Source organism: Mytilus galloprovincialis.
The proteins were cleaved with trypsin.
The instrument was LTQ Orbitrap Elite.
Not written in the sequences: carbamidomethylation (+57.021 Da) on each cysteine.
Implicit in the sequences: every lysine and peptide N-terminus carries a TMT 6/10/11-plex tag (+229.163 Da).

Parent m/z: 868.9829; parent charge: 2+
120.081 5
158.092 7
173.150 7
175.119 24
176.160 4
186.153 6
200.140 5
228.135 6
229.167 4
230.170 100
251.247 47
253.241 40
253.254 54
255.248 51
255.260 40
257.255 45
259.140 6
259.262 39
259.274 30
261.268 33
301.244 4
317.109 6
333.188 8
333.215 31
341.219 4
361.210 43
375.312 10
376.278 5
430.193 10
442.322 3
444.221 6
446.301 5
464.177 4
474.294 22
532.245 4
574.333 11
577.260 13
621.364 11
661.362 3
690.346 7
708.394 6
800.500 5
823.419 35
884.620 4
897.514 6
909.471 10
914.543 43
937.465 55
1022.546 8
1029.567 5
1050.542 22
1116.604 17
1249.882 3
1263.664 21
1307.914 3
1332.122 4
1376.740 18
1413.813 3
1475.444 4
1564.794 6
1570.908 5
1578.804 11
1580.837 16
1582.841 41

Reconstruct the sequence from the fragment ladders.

The precursor ion at m/z 868.9829 carries charge 2+, so its neutral mass is 1735.951 Da.

From a start of water plus a proton (19.018), the y ions read from the C-terminal end:
y1 175.119: +156.101 = R
y3 333.188: +158.069 = a mass that would fit A + S, or G + T
y5 574.333: +241.145 = a mass that would fit L/I + Q
y7 800.500: +226.167 = perhaps L/I + L/I
y8 914.543: +114.043 = N
y9 1029.567: +115.024 = D
y10 1116.604: +87.037 = S
y11 1263.664: +147.060 = F
y12 1376.740: +113.076 = L/I
From the final y ion to the full peptide (MH+): 360.22 = M with the terminal +229.16

Starting from a proton (1.007), the b series reads from the N-terminus:
b1 361.210: +360.203 = M with the terminal +229.16
b2 474.294: +113.084 = L/I
b3 621.364: +147.070 = F
b4 708.394: +87.030 = S
b5 823.419: +115.025 = D
b6 937.465: +114.046 = N
b7 1050.542: +113.077 = L/I

b 1050.542 plus y 574.333 differs from the neutral mass plus two protons by 113.09 = L/I

Together the steps give MLFSDNLL[241.145][158.069]R, with each open stretch written as its mass. Any L could be I.

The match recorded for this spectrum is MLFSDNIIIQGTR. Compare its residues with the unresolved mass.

IQ accounts for the 241.145 gap (calc. 241.143).
GT accounts for the 158.069 gap (calc. 158.069).
Peptide mass: 1735.949 Da (calculated).

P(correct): 0.99
Assignments: cleaved tag = 230.170, b6+ = 937.465, b1+ = 361.210, y8+ = 914.543, b5+ = 823.419, a1+ = 333.215, y1+ = 175.119, b7+ = 1050.542, b2+ = 474.294, y11+ = 1263.664, y12+ = 1376.740, y10+ = 1116.604, b3+ = 621.364, y5+ = 574.333, a6+ = 909.471, SDNI internal = 430.193, y3+ = 333.188, y1-NH3+ = 158.092, SDN internal = 317.109, b4+ = 708.394, y2-NH3+ = 259.140, y8-NH3+ = 897.514, y4-NH3+ = 444.221, a2+ = 446.301, imm F = 120.081, y7+ = 800.500, y9+ = 1029.567, FSDN internal = 464.177, NII internal = 341.219